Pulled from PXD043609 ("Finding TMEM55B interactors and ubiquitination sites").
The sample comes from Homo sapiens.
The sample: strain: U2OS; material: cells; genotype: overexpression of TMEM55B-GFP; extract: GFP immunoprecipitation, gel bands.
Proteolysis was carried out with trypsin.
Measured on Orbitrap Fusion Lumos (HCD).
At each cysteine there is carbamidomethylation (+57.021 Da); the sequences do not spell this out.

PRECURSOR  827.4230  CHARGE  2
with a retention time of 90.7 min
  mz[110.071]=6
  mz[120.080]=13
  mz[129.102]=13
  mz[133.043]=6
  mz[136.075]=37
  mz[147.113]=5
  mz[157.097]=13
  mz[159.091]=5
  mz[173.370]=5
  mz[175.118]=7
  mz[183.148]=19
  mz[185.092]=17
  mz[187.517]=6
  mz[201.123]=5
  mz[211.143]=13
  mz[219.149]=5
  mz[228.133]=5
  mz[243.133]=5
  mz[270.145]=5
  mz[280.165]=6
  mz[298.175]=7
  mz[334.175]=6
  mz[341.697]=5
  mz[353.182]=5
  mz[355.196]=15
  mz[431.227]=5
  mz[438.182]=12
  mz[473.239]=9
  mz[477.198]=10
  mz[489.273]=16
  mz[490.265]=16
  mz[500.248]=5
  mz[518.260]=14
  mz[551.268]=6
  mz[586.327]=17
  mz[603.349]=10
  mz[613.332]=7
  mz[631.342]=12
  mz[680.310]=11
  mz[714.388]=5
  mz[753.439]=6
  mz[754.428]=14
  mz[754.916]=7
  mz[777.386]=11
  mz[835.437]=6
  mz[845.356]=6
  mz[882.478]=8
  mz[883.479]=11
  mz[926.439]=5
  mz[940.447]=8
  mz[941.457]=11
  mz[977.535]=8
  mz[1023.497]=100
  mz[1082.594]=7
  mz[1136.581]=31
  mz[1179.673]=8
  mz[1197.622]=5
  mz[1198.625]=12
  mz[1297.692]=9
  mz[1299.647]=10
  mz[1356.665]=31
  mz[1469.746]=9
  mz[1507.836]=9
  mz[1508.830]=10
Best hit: SPIGYLPFVEICMK
Assignment confidence: very high, 99%
Modified residues: only the fixed ones; Theoretical neutral mass: 1652.8306 Da; Mass error: +0.5 ppm; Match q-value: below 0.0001; Taxon: Homo sapiens; Neutral mass: 1652.831 Da; Stretches of unproven order: S1-P2, F8-V9, C12-M13
Peak identities:
m/z 1023.497: y8
m/z 136.075: Imm-Y
m/z 1356.665: y11
m/z 1136.581: y9
m/z 183.148: int. PI-CO
m/z 185.092: b2
m/z 489.273: int. FVEI
m/z 490.265: a5
m/z 355.196: b4
m/z 518.260: b5
m/z 211.143: int. PI
m/z 120.080: Imm-F
m/z 129.102: y1-H2O
m/z 157.097: a2
m/z 438.182: y3
m/z 631.342: b6
m/z 680.310: y5
m/z 1299.647: y10
m/z 603.349: a6
m/z 1469.746: y12
m/z 473.239: int. PFVE
m/z 613.332: b6-H2O
m/z 298.175: b3
m/z 551.268: y4
m/z 334.175: int. IGY
m/z 280.165: b3-H2O
m/z 133.043: Imm-C(cam)
m/z 926.439: y7
m/z 500.248: b5-H2O
m/z 243.133: int. EI
m/z 431.227: int. PIGY
m/z 147.113: y1